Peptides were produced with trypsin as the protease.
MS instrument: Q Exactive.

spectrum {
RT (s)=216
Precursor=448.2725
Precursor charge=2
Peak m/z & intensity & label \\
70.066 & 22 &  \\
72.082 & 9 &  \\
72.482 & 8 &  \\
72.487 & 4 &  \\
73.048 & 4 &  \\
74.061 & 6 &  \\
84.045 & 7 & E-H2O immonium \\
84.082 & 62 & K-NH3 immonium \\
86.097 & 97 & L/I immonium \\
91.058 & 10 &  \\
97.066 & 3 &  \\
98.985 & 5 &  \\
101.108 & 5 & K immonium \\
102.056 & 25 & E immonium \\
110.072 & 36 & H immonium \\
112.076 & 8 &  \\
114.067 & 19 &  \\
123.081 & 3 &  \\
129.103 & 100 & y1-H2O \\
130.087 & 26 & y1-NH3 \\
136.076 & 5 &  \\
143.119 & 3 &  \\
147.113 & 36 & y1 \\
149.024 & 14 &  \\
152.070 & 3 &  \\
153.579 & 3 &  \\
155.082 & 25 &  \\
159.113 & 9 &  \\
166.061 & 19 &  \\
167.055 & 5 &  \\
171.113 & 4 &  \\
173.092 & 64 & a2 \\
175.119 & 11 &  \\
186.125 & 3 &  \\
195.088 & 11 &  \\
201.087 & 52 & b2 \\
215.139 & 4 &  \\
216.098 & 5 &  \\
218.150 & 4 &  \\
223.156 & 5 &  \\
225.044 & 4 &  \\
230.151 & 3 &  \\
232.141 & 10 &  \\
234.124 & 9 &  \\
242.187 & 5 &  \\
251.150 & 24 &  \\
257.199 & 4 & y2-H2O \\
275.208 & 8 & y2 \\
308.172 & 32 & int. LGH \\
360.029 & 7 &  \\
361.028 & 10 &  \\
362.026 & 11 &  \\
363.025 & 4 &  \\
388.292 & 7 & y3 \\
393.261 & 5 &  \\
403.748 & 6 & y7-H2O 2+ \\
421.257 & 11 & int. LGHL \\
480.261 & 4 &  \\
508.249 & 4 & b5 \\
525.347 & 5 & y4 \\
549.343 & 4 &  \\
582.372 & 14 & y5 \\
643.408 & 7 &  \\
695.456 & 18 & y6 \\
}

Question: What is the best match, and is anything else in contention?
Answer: AELGHLKK
Probability correct: 99%

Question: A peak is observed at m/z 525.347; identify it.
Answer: m/z 525.347 represents y4, namely the last 4 residues (HLKK), charge 1+.

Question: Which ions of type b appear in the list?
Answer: b2 and b5.

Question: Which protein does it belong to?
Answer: Large ribosomal subunit protein uL3 (rplC, A0A0K2G9U3), residues 63 to 70.

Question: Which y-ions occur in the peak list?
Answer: y1, y2, y3, y4, y5 and y6.